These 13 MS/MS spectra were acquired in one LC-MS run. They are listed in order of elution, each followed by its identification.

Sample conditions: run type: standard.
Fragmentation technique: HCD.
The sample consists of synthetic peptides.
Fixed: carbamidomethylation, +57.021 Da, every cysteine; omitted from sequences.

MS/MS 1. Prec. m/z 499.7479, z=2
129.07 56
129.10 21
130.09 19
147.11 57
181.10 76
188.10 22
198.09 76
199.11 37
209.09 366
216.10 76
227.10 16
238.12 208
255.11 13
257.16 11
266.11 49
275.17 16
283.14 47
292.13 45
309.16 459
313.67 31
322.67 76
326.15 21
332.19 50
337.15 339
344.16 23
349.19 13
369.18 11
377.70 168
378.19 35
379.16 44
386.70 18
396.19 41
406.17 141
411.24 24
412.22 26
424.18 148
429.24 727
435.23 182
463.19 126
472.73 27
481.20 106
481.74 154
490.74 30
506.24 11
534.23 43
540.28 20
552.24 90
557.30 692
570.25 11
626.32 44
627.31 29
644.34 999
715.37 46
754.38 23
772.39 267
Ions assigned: {"y1": 147.11, "y2": 275.17, "y3": 332.19, "y4": 429.24, "y6": 557.30, "y7": 644.34, "y7(2+)": 322.67, "y8": 715.37, "y9": 772.39, "y9(2+)": 386.70, "y10(2+)": 435.23, "b2": 227.10, "b7": 570.25, "y1-H2O": 129.10, "y1-NH3": 130.09, "y2-H2O": 257.16, "y4-NH3": 412.22, "y6-NH3": 540.28, "y7-H2O": 626.32, "y7-NH3": 627.31, "y7-H2O(2+)": 313.67, "y8-H2O(2+)": 349.19, "y9-H2O": 754.38, "y9-H2O(2+)": 377.70, "b2-H2O": 209.09, "b3-H2O": 266.11, "b4-H2O": 337.15, "b5-H2O": 424.18, "b6-H2O": 481.20, "b7-H2O": 552.24, "a2": 199.11, "p-H2O(2+)": 490.74, "internal GA": 129.07, "internal GAS-H2O": 198.09, "internal GAS": 216.10, "internal PGQ": 283.14}
Possible peptides:
* EPGASGAPGQK - confident, 99%
Mods: none | Backbone bonds with an ion: 9 of 10 | Order not shown by the fragments: G6-A7

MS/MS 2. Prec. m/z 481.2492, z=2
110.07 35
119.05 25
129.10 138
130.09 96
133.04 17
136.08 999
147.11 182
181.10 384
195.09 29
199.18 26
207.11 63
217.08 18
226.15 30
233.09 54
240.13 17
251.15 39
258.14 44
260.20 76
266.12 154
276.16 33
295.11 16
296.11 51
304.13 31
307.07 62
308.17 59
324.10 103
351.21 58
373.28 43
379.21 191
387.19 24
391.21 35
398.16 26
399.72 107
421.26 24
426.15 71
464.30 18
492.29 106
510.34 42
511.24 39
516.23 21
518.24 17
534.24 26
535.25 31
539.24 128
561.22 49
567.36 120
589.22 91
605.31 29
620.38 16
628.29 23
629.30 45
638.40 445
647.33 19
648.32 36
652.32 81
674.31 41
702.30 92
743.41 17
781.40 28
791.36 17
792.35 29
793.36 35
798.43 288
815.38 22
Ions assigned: {"y1": 147.11, "y2": 260.20, "y3": 373.28, "y4": 510.34, "y5": 567.36, "y6": 638.40, "y7": 798.43, "y7(2+)": 399.72, "b2": 324.10, "b5": 589.22, "b5(2+)": 295.11, "b6": 702.30, "b7": 815.38, "y1-H2O": 129.10, "y1-NH3": 130.09, "y7-NH3": 781.40, "y7-NH3(2+)": 391.21, "a2": 296.11, "a5": 561.22, "a6": 674.31, "internal GH": 195.09, "internal HI": 251.15, "internal AGH": 266.12, "internal GHI": 308.17, "internal AGHI": 379.21, "internal GHII": 421.26, "internal CAGH": 426.15, "imm(H)": 110.07, "imm(C(cam))": 133.04, "imm(Y)": 136.08}
Possible peptides:
* YCAGHIIK - confident, 99%
Mods: only the fixed ones | Backbone bonds with an ion: 7 of 7 | Order not shown by the fragments: none

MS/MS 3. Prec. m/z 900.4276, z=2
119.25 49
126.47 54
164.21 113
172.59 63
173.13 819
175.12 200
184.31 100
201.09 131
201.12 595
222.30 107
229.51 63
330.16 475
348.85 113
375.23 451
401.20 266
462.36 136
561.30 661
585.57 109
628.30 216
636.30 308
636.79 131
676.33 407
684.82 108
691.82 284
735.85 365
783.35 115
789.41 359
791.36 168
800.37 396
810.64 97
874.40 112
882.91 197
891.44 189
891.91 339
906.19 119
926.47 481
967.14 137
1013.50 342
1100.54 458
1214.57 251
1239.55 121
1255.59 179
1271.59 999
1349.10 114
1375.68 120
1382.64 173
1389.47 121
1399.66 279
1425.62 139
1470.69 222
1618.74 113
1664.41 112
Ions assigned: {"y1": 175.12, "y3": 375.23, "y5": 561.30, "y6": 676.33, "y7": 789.41, "y8": 926.47, "y9": 1013.50, "y10": 1100.54, "y11": 1214.57, "y12": 1271.59, "y12(2+)": 636.30, "y13": 1399.66, "y14": 1470.69, "y14(2+)": 735.85, "y15(2+)": 800.37, "b2": 201.12, "b3": 330.16, "b4": 401.20, "b9": 874.40, "b12": 1239.55, "b14": 1425.62, "y13-NH3": 1382.64, "y13-NH3(2+)": 691.82, "y15-H2O(2+)": 791.36, "a2": 173.13, "p-NH3(2+)": 891.91, "internal EA": 201.09}
Possible peptides:
* SLEAQGNSSHLDADTVR - confident, 99%
Mods: none | Backbone bonds with an ion: 13 of 16 | Order not shown by the fragments: S1-L2, A13-D14, T15-V16

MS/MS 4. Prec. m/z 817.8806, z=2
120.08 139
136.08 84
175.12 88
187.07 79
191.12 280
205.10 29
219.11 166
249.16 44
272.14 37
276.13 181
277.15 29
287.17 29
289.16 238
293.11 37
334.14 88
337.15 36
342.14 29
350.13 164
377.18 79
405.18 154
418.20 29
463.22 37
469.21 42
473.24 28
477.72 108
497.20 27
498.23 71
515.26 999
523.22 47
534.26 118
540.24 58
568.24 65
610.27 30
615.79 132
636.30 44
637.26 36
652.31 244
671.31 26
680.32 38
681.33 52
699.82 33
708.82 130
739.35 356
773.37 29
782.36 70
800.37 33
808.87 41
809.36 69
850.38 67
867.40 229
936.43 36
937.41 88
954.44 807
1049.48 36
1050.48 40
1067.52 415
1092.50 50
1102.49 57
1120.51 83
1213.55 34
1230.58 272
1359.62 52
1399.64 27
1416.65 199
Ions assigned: {"y1": 175.12, "y2": 289.16, "y3": 418.20, "y4": 515.26, "y5": 652.31, "y6": 739.35, "y7": 867.40, "y8": 954.44, "y8(2+)": 477.72, "y9": 1067.52, "y9(2+)": 534.26, "y10": 1230.58, "y10(2+)": 615.79, "y11": 1359.62, "y11(2+)": 680.32, "y12": 1416.65, "y12(2+)": 708.82, "y13(2+)": 782.36, "b2": 219.11, "b3": 276.13, "b4": 405.18, "b5": 568.24, "b6": 681.33, "b10": 1120.51, "y2-NH3": 272.14, "y4-NH3": 498.23, "y7-NH3": 850.38, "y8-H2O": 936.43, "y8-NH3": 937.41, "y8-NH3(2+)": 469.21, "y9-NH3": 1050.48, "y10-NH3": 1213.55, "y11-H2O(2+)": 671.31, "y12-H2O(2+)": 699.82, "b10-H2O": 1102.49, "a2": 191.12, "a4": 377.18, "a5": 540.24, "a10": 1092.50, "p-H2O(2+)": 808.87, "p-NH3(2+)": 809.36, "internal GE": 187.07, "internal FG": 205.10, "internal YL-CO": 249.16, "internal YL": 277.15, "internal EY": 293.11, "internal FGE": 334.14, "internal GEY": 350.13, "internal GEYL": 463.22, "internal FGEY": 497.20, "imm(F)": 120.08, "imm(Y)": 136.08}
Possible peptides:
* AFGEYLSQSHPENR - confident, 99%
Mods: none | Backbone bonds with an ion: 13 of 13 | Order not shown by the fragments: none

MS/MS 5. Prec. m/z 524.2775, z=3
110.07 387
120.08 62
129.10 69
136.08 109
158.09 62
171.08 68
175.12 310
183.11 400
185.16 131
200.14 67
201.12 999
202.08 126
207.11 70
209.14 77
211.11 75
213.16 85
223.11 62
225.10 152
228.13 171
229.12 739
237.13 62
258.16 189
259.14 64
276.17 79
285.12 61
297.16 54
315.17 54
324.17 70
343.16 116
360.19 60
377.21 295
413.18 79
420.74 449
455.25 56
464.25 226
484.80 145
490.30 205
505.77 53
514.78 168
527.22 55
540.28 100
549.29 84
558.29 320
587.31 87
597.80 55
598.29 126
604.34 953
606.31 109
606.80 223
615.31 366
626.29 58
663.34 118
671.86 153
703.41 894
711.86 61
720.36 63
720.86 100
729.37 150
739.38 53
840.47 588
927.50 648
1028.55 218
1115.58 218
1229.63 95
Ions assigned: {"y1": 175.12, "y2": 276.17, "y3": 377.21, "y4": 490.30, "y5": 604.34, "y6": 703.41, "y7": 840.47, "y7(2+)": 420.74, "y8": 927.50, "y8(2+)": 464.25, "y9": 1028.55, "y9(2+)": 514.78, "y10": 1115.58, "y10(2+)": 558.29, "y11": 1229.63, "y11(2+)": 615.31, "y12(2+)": 671.86, "y13(2+)": 729.37, "b2": 229.12, "b11(2+)": 597.80, "y1-NH3": 158.09, "y2-H2O": 258.16, "y2-NH3": 259.14, "y3-NH3": 360.19, "y5-NH3": 587.31, "y8-H2O(2+)": 455.25, "y9-H2O(2+)": 505.77, "y10-H2O(2+)": 549.29, "y11-H2O(2+)": 606.31, "y11-NH3(2+)": 606.80, "y12-NH3(2+)": 663.34, "y13-H2O(2+)": 720.36, "b2-H2O": 211.11, "a2": 201.12, "internal LN-CO": 200.14, "internal NS": 202.08, "internal HV-CO": 209.14, "internal SH": 225.10, "internal LN": 228.13, "internal HV": 237.13, "internal LNS-H2O": 297.16, "internal LNS": 315.17, "internal SHV": 324.17, "internal DLN": 343.16, "internal STSH": 413.18, "imm(H)": 110.07, "y13-H2O(2+)+i": 720.86}
Possible peptides:
* IDLNSTSHVNITTR - confident, 99%
Mods: none | Backbone bonds with an ion: 13 of 13 | Order not shown by the fragments: none

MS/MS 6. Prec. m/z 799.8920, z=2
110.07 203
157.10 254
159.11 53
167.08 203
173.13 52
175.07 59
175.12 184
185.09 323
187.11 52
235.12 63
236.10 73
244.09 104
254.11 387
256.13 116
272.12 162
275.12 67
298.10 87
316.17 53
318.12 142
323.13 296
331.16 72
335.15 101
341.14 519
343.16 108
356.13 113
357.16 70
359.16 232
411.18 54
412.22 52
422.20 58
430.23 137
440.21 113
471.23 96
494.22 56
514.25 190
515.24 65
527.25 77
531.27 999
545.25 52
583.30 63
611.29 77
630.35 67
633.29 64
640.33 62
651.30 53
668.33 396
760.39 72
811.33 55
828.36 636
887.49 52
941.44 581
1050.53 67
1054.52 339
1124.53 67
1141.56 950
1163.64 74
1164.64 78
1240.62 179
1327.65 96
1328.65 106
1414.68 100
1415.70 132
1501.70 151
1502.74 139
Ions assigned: {"y1": 175.12, "y2": 335.15, "y4": 531.27, "y5": 668.33, "y6": 828.36, "y7": 941.44, "y8": 1054.52, "y9": 1141.56, "y10": 1240.62, "y11": 1327.65, "y12": 1414.68, "y13": 1501.70, "b2": 185.09, "b3": 272.12, "b4": 359.16, "b6": 545.25, "y2-NH3": 318.12, "y4-NH3": 514.25, "y5-NH3": 651.30, "y6-NH3": 811.33, "y9-NH3": 1124.53, "b2-H2O": 167.08, "b3-H2O": 254.11, "b4-H2O": 341.14, "b5-H2O": 440.21, "b6-H2O": 527.25, "b7-H2O": 640.33, "a2": 157.10, "internal SV-CO": 159.11, "internal SS": 175.07, "internal SV": 187.11, "internal HP": 235.12, "internal CH": 298.10, "internal PVC": 357.16, "internal LCH": 411.18, "internal CHPV": 494.22, "imm(H)": 110.07, "y11+i": 1328.65}
Possible peptides:
* PSSSVSLLCHPVCR - confident, 99%
Mods: only the fixed ones | Backbone bonds with an ion: 12 of 13 | Order not shown by the fragments: P11-V12

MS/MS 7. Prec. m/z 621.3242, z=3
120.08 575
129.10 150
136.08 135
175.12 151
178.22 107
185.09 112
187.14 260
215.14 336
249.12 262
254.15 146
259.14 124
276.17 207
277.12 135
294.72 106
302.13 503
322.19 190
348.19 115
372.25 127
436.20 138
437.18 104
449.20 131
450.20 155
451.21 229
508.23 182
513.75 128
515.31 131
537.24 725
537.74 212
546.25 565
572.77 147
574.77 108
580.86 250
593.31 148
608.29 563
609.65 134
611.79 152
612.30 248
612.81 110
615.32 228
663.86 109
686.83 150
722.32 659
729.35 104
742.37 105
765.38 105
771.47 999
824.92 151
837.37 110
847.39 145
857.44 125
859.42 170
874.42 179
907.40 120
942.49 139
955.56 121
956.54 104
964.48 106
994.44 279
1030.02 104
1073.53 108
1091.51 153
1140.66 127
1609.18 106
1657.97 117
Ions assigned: {"y1": 175.12, "y2": 276.17, "y3": 436.20, "y4": 537.24, "y5": 608.29, "y6": 722.32, "y8": 907.40, "y9": 994.44, "y10": 1091.51, "y10(2+)": 546.25, "y13(2+)": 686.83, "b2": 215.14, "b7": 771.47, "b9": 955.56, "b11": 1140.66, "y2-NH3": 259.14, "y10-NH3(2+)": 537.74, "y14-NH3(2+)": 742.37, "a2": 187.14, "p-H2O(3+)": 615.32, "internal PS": 185.09, "internal TF": 249.12, "imm(F)": 120.08}
Possible peptides:
* ITFKPIAPSGQNATCTR - confident, 99%
Mods: only the fixed ones | Backbone bonds with an ion: 11 of 16 | Order not shown by the fragments: I1-T2, F3-K4, P5-A7, G10-Q11

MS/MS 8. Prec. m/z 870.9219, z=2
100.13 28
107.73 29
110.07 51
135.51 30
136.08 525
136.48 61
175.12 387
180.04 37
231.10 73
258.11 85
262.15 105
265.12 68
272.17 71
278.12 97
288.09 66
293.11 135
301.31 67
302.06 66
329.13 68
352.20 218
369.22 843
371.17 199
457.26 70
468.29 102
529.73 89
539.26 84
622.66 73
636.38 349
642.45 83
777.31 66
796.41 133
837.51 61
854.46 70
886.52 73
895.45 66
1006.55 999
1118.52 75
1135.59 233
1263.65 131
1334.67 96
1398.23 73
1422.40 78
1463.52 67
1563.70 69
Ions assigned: {"y1": 175.12, "y2": 272.17, "y3": 369.22, "y4": 468.29, "y6": 636.38, "y7": 796.41, "y9": 1006.55, "y10": 1135.59, "y11": 1263.65, "y12": 1334.67, "b3": 278.12, "y3-NH3": 352.20, "internal QE": 258.11, "internal YE-CO": 265.12, "internal YE": 293.11, "internal PLC": 371.17, "internal PLCPA": 539.26, "imm(Y)": 136.08}
Possible peptides:
* GGYEAQEPLCPAVPPR - confident, 99%
Mods: only the fixed ones | Backbone bonds with an ion: 11 of 15 | Order not shown by the fragments: G1-Y3, P8-L9, P11-A12

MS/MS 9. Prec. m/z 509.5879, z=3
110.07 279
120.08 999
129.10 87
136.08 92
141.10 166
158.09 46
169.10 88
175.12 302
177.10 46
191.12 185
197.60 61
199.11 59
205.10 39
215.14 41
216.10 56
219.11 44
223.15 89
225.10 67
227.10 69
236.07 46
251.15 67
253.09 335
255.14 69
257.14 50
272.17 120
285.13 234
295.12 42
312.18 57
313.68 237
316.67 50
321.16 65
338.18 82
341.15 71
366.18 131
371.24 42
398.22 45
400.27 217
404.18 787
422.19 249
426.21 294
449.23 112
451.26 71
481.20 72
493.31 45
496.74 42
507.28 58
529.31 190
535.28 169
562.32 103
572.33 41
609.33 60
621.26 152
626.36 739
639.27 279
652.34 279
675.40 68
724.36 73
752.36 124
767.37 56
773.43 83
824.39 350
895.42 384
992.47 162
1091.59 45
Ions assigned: {"y1": 175.12, "y2": 338.18, "y3": 451.26, "y5": 652.34, "y6": 767.37, "y7": 824.39, "y8": 895.42, "y9": 992.47, "y9(2+)": 496.74, "b2": 285.13, "b3": 422.19, "b4": 535.28, "b5(2+)": 316.67, "y1-NH3": 158.09, "y2-NH3": 321.16, "b3-H2O": 404.18, "a2": 257.14, "a4": 507.28, "internal PA-CO": 141.10, "internal PA": 169.10, "internal HI-CO": 223.15, "internal HI": 251.15, "internal PAGD": 341.15, "internal FHI": 398.22, "imm(H)": 110.07, "imm(F)": 120.08, "imm(Y)": 136.08}
Possible peptides:
* HFHIPAGDSNIYR - confident, 99%
Mods: none | Backbone bonds with an ion: 10 of 12 | Order not shown by the fragments: H1-F2, S9-N10

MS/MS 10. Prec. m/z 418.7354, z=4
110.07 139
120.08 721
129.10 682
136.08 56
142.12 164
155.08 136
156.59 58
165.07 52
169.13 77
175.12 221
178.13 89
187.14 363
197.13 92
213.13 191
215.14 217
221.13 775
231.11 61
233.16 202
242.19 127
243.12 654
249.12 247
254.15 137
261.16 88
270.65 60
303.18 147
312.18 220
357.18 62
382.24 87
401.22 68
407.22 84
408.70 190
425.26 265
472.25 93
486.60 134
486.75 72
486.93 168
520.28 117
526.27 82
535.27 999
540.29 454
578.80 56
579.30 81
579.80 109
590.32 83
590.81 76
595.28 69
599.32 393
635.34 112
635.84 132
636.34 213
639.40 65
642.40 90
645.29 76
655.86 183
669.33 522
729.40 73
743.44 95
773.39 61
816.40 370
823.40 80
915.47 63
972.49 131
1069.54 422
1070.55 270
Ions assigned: {"y1": 175.12, "y2": 312.18, "y2(2+)": 156.59, "y3": 425.26, "y3(2+)": 213.13, "y4": 540.29, "y4(2+)": 270.65, "y5": 669.33, "y6": 816.40, "y6(2+)": 408.70, "y7": 915.47, "y8": 972.49, "y8(2+)": 486.75, "y9": 1069.54, "y9(2+)": 535.27, "y9(3+)": 357.18, "y10(2+)": 599.32, "y11(2+)": 655.86, "y12(2+)": 729.40, "y12(3+)": 486.60, "y13(3+)": 520.28, "b2": 215.14, "y9-H2O(2+)": 526.27, "y10-H2O(2+)": 590.32, "y10-NH3(2+)": 590.81, "b2-H2O": 197.13, "a2": 187.14, "internal PG": 155.08, "internal TF-CO": 221.13, "internal TF-H2O": 231.11, "internal FL-CO": 233.16, "internal LK": 242.19, "internal TF": 249.12, "internal PGV": 254.15, "internal FL": 261.16, "internal KPGV": 382.24, "internal PGVF": 401.22, "internal PGVFED": 645.29, "imm(H)": 110.07, "imm(F)": 120.08, "y12(3+)+i": 486.93}
Possible peptides:
* ITFLKPGVFEDLHR - confident, 99%
Mods: none | Backbone bonds with an ion: 13 of 13 | Order not shown by the fragments: none

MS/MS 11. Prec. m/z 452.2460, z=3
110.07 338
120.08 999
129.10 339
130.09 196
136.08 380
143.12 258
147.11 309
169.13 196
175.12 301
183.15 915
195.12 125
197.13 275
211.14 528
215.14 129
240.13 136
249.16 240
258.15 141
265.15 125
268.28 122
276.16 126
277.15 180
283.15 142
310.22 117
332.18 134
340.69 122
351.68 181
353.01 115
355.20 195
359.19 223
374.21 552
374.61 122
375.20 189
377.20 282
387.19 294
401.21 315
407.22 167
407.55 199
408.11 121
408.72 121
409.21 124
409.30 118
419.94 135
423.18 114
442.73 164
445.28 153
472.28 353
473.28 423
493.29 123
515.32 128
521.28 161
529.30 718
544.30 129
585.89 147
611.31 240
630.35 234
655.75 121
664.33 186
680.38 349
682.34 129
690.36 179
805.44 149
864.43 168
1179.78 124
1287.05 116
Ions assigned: {"y1": 147.11, "y2": 276.16, "y3": 377.20, "b2": 197.13, "b3": 310.22, "b4": 473.28, "y1-H2O": 129.10, "y1-NH3": 130.09, "y2-H2O": 258.15, "y3-H2O": 359.19, "y4-H2O": 472.28, "y5-H2O": 529.30, "y5-H2O(2+)": 265.15, "y6-H2O": 630.35, "a2": 169.13, "a4": 445.28, "internal PIY": 374.21, "internal PIYF": 521.28, "imm(F)": 120.08, "imm(Y)": 136.08}
Possible peptides:
* VPIYFSTGLTEK - confident, 99%
Mods: none | Backbone bonds with an ion: 6 of 11 | Order not shown by the fragments: V1-P2, F5-L9

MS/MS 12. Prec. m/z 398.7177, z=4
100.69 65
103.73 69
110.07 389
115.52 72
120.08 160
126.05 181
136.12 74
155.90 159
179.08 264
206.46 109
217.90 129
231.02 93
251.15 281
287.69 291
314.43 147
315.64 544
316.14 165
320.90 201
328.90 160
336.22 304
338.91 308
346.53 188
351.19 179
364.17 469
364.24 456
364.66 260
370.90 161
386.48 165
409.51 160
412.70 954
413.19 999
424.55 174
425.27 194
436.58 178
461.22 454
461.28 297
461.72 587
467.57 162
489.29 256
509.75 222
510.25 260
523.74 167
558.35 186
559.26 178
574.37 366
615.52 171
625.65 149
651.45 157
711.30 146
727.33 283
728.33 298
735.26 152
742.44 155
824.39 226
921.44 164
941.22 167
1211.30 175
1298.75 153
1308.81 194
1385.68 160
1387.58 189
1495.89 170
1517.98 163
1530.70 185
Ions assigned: {"y5(2+)": 315.64, "y6": 727.33, "y6(2+)": 364.17, "y7": 824.39, "y7(2+)": 412.70, "y8": 921.44, "y8(2+)": 461.22, "y9(2+)": 509.75, "b3": 364.24, "b5": 574.37, "b5(2+)": 287.69, "b6(2+)": 336.22, "internal LHLP": 461.28, "imm(H)": 110.07, "y9(2+)+i": 510.25}
Possible peptides:
* LLHLPPPPPHACSR - fairly confident, 90%
Mods: only the fixed ones | Backbone bonds with an ion: 6 of 13 | Order not shown by the fragments: L1-H3, L4-P5, H10-R14

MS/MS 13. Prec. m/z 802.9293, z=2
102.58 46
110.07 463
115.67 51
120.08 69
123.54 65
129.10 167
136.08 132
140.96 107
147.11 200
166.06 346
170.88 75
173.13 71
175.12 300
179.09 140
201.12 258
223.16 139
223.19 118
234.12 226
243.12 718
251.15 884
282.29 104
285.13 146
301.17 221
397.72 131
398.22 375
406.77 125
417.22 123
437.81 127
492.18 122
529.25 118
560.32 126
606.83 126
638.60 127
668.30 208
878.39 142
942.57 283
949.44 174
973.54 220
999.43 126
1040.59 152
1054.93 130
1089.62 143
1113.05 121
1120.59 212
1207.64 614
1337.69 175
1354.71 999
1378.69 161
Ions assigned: {"y1": 175.12, "y5": 560.32, "y9": 973.54, "y11": 1207.64, "y12": 1354.71, "b2": 251.15, "b3": 398.22, "y12-NH3": 1337.69, "a2": 223.16, "internal HF": 285.13, "imm(H)": 110.07, "imm(F)": 120.08}
Possible peptides:
* IHFSFSNLVSNIAR - fairly confident, 90%
Mods: none | Backbone bonds with an ion: 5 of 13 | Order not shown by the fragments: I1-H2, S4-F5, S6-V9, S10-A13